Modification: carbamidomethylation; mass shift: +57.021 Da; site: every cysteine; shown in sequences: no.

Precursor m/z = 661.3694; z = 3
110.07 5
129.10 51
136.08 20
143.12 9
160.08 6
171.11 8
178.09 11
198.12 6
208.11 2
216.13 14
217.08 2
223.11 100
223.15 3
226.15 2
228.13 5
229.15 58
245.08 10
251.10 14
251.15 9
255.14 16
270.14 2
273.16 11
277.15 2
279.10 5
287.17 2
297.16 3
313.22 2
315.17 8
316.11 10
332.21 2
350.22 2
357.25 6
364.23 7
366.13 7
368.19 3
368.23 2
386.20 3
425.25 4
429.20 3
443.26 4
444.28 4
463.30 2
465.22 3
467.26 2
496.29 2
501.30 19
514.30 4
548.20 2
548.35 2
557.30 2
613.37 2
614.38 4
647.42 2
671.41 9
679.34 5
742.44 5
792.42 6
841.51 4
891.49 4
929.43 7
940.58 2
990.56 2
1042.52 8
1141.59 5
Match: SYDEAILHLVVAGLGSKPL
Assignment confidence: very high
Competing matches: none close
Modifications: none
Theoretical neutral mass: 1981.0884 Da
Matched intensity: 76%
Protein's organism: Homo sapiens
Fragment matches:
110.07,immonium H
136.08,immonium Y
143.12,internal VA-CO
171.11,internal VA
198.12,internal SK-H2O
216.13,internal SK
217.08,internal DE-CO
223.11,a2+
223.15,internal LH-CO
226.15,internal KP
228.13,internal VAG
229.15,y2+
245.08,internal DE
251.10,b2+
251.15,internal LH
255.14,internal GSK-H2O
273.16,internal GSK
279.10,internal YD
315.17,internal GLGS
316.11,internal DEA
350.22,internal HLV
357.25,y3+
364.23,internal ILH
366.13,b3+
429.20,internal DEAI
444.28,y4+
463.30,internal LHLV
465.22,b8++
501.30,y5+
548.20,b5-H2O+
614.38,y6+
671.41,y7+
742.44,y8+
841.51,y9+
929.43,b8+
940.58,y10+
1042.52,b9+
1141.59,b10+

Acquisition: Sample source (organism): Homo sapiens. Peptide fragmentation: HCD.